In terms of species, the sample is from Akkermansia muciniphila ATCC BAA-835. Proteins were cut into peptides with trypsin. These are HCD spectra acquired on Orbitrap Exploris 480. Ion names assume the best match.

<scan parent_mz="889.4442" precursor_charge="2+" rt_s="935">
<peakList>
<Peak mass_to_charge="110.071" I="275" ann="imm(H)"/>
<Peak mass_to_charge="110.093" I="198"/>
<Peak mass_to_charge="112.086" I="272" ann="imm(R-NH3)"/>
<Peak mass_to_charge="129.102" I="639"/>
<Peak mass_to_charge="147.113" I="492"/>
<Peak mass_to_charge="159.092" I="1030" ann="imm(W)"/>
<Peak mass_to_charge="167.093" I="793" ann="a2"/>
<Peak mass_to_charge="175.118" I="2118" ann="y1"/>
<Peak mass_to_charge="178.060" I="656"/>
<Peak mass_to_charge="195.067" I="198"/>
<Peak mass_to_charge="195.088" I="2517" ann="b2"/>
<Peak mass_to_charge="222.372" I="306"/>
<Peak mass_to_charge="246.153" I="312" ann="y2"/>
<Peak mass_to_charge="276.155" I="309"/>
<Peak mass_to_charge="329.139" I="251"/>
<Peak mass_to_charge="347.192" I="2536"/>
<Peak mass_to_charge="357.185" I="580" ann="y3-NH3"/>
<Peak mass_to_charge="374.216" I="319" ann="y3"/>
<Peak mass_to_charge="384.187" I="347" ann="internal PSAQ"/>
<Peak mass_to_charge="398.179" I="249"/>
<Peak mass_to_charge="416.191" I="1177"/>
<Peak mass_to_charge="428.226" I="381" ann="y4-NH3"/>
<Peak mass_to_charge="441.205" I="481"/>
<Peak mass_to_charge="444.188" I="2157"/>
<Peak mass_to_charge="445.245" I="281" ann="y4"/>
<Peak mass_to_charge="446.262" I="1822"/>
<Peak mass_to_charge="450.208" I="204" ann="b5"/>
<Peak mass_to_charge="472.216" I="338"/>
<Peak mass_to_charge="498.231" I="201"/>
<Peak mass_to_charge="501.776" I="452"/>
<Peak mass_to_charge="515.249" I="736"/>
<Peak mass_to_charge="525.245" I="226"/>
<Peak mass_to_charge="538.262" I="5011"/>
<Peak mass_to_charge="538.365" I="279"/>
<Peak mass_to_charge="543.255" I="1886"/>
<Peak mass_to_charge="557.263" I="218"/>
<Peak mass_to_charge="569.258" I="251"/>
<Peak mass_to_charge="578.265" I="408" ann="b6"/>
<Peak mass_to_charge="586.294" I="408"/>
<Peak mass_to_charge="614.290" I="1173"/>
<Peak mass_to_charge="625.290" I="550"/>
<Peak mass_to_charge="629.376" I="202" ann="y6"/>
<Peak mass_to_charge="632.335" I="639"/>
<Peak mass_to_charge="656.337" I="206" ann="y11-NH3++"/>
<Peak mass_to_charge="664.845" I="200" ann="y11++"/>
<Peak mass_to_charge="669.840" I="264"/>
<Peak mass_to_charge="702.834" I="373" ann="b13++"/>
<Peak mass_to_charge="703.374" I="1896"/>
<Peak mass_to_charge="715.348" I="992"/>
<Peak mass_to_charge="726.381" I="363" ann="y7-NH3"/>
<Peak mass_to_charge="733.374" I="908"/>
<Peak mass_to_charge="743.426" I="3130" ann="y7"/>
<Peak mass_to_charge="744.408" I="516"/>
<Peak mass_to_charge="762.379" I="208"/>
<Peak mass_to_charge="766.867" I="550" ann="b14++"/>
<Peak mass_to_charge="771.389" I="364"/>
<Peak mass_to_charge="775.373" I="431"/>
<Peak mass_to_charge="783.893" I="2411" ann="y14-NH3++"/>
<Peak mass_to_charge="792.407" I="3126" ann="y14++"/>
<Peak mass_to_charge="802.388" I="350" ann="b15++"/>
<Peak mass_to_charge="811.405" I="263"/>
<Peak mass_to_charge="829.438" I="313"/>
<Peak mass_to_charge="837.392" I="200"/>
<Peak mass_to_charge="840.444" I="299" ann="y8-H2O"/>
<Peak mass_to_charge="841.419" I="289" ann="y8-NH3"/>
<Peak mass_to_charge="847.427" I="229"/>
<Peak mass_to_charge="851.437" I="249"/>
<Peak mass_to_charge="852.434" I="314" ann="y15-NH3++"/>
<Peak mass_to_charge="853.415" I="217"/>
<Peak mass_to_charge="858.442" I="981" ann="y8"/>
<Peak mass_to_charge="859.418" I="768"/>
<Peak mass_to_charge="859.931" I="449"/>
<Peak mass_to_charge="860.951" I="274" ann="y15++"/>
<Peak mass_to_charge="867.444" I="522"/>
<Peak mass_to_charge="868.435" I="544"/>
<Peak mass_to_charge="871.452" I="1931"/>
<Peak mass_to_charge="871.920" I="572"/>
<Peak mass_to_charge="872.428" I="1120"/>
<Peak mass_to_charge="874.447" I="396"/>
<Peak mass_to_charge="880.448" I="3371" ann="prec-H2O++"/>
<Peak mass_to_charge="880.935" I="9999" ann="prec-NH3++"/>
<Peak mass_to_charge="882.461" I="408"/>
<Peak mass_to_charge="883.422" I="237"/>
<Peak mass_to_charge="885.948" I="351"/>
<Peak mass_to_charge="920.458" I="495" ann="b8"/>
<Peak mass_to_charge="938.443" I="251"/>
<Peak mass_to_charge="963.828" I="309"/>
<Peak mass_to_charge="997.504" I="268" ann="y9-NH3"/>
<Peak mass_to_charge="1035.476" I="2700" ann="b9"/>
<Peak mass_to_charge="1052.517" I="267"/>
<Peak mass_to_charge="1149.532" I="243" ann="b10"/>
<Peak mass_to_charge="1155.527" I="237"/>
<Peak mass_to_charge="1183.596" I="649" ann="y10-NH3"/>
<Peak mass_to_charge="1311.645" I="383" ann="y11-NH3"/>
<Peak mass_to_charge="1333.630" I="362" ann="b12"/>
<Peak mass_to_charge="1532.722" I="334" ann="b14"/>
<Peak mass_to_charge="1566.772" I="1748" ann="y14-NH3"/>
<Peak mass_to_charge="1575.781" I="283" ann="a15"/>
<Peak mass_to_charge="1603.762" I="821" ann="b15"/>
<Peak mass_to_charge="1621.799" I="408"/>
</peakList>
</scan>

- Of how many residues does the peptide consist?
  16 residues long.

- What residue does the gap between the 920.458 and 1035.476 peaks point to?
  It works out to 115.018, which fits aspartate (D) (residue mass 115.027).

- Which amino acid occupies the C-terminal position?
  Arginine, R.

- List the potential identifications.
  GHPSAQWRDNALAQAR (firm, 99%)

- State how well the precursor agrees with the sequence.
  The m/z calculates to 889.4457, so the error is -1.7 ppm.

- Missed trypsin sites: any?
  Yes; the enzyme missed 1, after R8.

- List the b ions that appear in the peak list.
  b2, b5, b6, b8, b9, b10, b12, b13, b14 and b15.

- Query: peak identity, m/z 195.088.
  m/z 195.088 is identified as b2, representing the first 2 residues (GH), charge 1+.